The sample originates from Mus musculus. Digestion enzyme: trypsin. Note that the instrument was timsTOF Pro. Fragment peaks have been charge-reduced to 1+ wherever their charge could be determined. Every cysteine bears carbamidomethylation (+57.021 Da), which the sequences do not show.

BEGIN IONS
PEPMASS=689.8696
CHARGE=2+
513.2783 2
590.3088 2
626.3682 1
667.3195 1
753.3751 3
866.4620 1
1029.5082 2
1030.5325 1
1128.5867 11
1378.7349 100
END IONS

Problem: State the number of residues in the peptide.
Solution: Number of residues: 11.

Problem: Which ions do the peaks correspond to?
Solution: 590.3088 y5, 753.3751 y6, 866.4620 y7, 1029.5082 y8, 1128.5867 y9, 513.2783 b4, 626.3682 b5, 1378.7349 precursor

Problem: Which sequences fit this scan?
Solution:
* HIVYLYGVCVR (prob. 99%)

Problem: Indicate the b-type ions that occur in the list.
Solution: b4 and b5.

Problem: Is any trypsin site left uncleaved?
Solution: No.

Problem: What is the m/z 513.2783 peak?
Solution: Identity of m/z 513.2783: b4 - the first 4 residues (HIVY), charge 1+.

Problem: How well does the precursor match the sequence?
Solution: The computed m/z is 689.8686; the error is therefore +1.4 ppm.